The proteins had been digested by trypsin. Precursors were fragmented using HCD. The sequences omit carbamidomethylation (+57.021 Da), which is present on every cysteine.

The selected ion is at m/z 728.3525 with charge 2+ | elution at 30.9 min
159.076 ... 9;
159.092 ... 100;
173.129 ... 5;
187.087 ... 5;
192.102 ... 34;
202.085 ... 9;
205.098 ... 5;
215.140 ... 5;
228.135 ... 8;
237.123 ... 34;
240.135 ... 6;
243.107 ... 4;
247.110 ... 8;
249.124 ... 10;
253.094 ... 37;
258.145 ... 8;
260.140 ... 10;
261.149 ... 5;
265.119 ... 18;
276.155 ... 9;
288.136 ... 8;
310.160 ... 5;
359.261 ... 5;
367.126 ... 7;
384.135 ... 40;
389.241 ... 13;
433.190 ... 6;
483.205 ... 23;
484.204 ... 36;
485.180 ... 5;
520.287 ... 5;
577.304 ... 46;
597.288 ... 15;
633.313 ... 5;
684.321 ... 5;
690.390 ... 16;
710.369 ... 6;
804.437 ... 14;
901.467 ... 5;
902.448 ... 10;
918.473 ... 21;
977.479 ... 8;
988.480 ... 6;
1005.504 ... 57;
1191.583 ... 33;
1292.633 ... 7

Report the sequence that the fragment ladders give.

Precursor record: m/z 728.3525 | charge 2+ | neutral mass 1454.690 Da.

In the y series, reading runs from the C-terminus and begins at water plus a proton (19.018):
y2 276.155: +257.137 = a gap, perhaps E + K, or R + T
y3 389.241: +113.086 = L/I
y4 520.287: +131.046 = M
y5 577.304: +57.017 = G
y6 690.390: +113.086 = L/I
y7 804.437: +114.047 = N
y8 918.473: +114.036 = N
y9 1005.504: +87.031 = S
y10 1191.583: +186.079 = W
y11 1292.633: +101.050 = T
Between the last y ion and the whole peptide (MH+): 163.06 = Y

The steps fix YTWSNNLGML{257.137}, where a mass stands for residues that they leave open. Each L may be isoleucine.

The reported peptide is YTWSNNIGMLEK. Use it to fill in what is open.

257.137 Da is EK, whose residues add up to 257.138.
The peptide's calculated mass is 1454.686 Da.

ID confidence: confident, 99%
Peak annotations: {"159.092": "immonium W", "1005.504": "y9", "577.304": "y5", "237.123": "a2", "1191.583": "y10", "918.473": "y8", "265.119": "b2", "690.390": "y6", "804.437": "y7", "389.241": "y3", "260.140": "int(TW-CO)", "276.155": "y2", "202.085": "int(SN)", "288.136": "int(TW)", "228.135": "int(NI)", "247.110": "b2-H2O", "258.145": "y2-H2O", "1292.633": "y11", "433.190": "b3-H2O", "988.480": "y9-NH3", "520.287": "y4"}